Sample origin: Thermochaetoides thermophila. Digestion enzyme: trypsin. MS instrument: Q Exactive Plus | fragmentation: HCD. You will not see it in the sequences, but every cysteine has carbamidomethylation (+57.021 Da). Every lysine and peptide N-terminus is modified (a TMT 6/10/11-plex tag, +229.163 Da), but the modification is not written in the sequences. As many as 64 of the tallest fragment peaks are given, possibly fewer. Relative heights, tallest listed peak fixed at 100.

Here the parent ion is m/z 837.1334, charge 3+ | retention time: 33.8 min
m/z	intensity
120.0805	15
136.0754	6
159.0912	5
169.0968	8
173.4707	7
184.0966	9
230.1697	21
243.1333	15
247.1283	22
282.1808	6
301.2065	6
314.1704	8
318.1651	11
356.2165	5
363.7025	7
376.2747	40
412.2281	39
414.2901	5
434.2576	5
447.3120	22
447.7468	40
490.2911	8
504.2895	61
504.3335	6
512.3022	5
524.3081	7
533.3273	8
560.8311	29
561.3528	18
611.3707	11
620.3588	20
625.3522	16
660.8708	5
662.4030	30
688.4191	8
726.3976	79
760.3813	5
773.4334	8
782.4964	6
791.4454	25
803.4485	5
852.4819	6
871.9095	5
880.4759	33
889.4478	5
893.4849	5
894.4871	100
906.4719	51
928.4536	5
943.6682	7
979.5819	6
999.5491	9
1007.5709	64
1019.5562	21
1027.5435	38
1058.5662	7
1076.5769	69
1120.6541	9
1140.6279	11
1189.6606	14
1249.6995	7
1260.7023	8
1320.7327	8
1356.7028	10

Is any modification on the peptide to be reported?
No, nothing to report.

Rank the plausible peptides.
APNVDPAILEALGLDETNAK (confidence 99%)

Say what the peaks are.
376.2747: y1, 447.3120: y2, 561.3528: y3, 662.4030: y4, 791.4454: y5, 906.4719: y6, 1019.5562: y7, 1076.5769: y8, 1189.6606: y9, 1260.7023: y10, 999.5491: y17^2, 301.2065: b1, 512.3022: b3, 611.3707: b4, 726.3976: b5, 894.4871: b7, 1007.5709: b8, 1120.6541: b9, 1249.6995: b10, 1320.7327: b11, 773.4334: y5-18, 889.4478: y6-17, 1058.5662: y8-18, 979.5819: a8, 169.0968: internal PA, 243.1333: internal LE, 282.1808: internal PAI, 314.1704: internal LEA, 356.2165: internal ILE, 524.3081: internal PAILE, 230.1697: cleaved tag

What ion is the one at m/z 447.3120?
The peak at m/z 447.3120 comes from y2, that is, the last 2 residues (AK), charge 1+.

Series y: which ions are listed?
y1, y2, y3, y4, y5, y6, y7, y8, y9, y10 and y17.

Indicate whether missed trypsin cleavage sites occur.
Zero.